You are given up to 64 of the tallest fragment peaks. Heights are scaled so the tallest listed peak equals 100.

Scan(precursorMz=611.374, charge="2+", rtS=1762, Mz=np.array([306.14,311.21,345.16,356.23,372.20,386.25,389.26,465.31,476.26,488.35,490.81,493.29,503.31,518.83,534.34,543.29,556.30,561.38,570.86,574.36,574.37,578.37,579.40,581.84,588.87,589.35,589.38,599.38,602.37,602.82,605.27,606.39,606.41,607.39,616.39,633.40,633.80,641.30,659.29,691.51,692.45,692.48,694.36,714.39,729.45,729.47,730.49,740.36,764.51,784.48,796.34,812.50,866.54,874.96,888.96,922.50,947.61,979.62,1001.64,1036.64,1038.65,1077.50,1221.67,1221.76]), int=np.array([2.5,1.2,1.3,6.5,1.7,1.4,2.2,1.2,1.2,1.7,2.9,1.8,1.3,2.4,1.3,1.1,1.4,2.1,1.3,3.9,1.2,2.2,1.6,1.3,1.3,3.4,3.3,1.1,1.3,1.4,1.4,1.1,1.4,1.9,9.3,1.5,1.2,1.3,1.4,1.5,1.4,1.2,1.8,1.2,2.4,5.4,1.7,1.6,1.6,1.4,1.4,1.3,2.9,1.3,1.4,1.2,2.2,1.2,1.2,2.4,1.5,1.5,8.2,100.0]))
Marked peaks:
389.26,y3 +LTR
503.31,y4 +N
616.39,y5 +I
729.47,y6 +I
866.54,y7 +H
979.62,y8 +I
1036.64,y9 +G
518.83,y9^2+
356.23,b3 +K[Carbamidomethyl]GI
493.29,b4 +H
476.26,b4-NH3
589.35,b5-NH3
602.37,parent-H2O^2+
1221.76,parent
Match: K[Carbamidomethyl]GIHIINLTR (tentative) / [Carbamidomethyl]-KGIHIINLTR (doubtful)
Positional isomers that this scan does not fully resolve.
Organism: Arabidopsis thaliana; Observed mass: 1220.733 Da

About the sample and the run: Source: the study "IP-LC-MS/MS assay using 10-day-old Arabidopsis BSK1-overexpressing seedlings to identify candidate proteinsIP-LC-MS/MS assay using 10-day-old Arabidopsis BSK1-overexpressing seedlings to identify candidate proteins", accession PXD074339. Sample source (organism): Arabidopsis thaliana. Sample details: material: seedlings; time: 10 days; extract: anti-GFP immunoprecipitation. Protease used: trypsin. The peptide ions were fragmented by CID; the mass spectrometer was timsTOF Pro.